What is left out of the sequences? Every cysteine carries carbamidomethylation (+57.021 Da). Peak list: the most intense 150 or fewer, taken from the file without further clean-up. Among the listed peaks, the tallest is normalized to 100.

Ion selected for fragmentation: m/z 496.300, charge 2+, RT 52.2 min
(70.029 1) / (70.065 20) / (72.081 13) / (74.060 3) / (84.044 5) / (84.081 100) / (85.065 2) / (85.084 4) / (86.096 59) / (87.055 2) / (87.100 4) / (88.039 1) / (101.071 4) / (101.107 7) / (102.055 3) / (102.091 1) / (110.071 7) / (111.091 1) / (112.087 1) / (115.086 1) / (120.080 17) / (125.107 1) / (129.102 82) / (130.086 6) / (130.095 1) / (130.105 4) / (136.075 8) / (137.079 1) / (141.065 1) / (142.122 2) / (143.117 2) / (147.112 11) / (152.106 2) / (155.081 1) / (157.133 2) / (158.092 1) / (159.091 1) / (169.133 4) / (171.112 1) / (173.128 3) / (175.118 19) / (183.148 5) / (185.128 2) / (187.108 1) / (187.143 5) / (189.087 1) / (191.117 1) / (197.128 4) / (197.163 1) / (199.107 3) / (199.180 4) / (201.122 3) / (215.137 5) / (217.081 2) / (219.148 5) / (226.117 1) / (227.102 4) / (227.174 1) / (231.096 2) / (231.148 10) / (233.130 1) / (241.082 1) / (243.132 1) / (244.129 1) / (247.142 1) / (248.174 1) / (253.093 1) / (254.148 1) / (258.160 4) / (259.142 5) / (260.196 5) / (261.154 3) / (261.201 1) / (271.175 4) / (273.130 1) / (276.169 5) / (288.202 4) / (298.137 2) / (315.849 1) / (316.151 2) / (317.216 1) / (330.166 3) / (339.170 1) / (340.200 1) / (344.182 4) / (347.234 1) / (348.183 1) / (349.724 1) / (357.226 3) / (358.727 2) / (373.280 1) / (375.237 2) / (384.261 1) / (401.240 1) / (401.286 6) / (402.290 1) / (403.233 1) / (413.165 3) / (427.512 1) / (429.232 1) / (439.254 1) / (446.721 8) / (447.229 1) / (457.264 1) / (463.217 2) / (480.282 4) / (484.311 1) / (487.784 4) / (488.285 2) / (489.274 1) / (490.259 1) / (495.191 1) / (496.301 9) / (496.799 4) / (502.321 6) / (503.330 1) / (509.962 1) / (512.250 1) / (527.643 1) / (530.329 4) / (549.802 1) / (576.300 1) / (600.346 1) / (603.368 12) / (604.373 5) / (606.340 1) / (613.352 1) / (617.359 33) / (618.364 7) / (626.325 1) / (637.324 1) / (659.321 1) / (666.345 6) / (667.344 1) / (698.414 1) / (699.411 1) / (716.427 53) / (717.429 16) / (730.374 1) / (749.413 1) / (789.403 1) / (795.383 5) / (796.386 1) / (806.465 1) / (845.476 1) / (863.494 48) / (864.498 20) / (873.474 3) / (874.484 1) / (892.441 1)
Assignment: KFVSEILR
Reliability: very high
Modified residues: none | Formula: C46H78N12O12 | Calculated monoisotopic mass: 990.5862 Da | Intensity explained: 61% | Bond coverage: 7 of 7 | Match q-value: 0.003 | Taxon: Mytilus edulis | Stretches of unproven order: none
Assigned peaks: 84.081 -> immonium K-NH3, 86.096 -> immonium L/I, 716.427 -> y(6), 863.494 -> y(7), 617.359 -> y(5), 864.498 -> y(7) iso1, 175.118 -> y(1), 120.080 -> immonium F, 717.429 -> y(6) iso1, 72.081 -> immonium V, 496.301 -> parent++, 101.107 -> a(1), 618.364 -> y(5) iso1, 401.286 -> y(3), 215.137 -> internal EI-CO, 84.044 -> immonium E-H2O, 219.148 -> internal FV-CO, 276.169 -> b(2), 259.142 -> b(2)-NH3, 85.084 -> immonium K-NH3 iso1, 288.202 -> y(2), 487.784 -> parent-NH3++, 258.160 -> b(2)-H2O, 199.180 -> internal IL-CO, 271.175 -> y(2)-NH3, 530.329 -> y(4), 496.799 -> parent++ iso1, 87.100 -> immonium L/I iso1, 357.226 -> b(3)-H2O, 330.166 -> internal SEI, 102.055 -> immonium E, 375.237 -> b(3), 316.151 -> internal VSE, 217.081 -> internal SE, 463.217 -> internal FVSE, 488.285 -> parent-NH3++ iso1, 298.137 -> internal VSE-H2O, 243.132 -> internal EI, 158.092 -> y(1)-NH3, 698.414 -> y(6)-H2O, 227.174 -> internal IL, 247.142 -> internal FV, 402.290 -> y(3) iso1, 248.174 -> a(2), 429.232 -> internal VSEI, 112.087 -> immonium R-NH3, 845.476 -> y(7)-H2O, 699.411 -> y(6)-H2O iso1, 189.087 -> internal SE-CO, 384.261 -> y(3)-NH3, 187.108 -> internal VS

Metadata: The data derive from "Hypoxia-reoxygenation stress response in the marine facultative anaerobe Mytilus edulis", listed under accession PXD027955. In terms of species, the sample is from Mytilus edulis. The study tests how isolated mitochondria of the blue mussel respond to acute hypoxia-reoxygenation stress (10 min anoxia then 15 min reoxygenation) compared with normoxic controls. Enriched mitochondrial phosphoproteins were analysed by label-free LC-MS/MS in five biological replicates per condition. Conditions of this sample: material: digestive gland mitochondria; extract: phosphoprotein enrichment; treatment: normoxic control. Proteins were cut into peptides with trypsin. The instrument in this experiment was Q Exactive.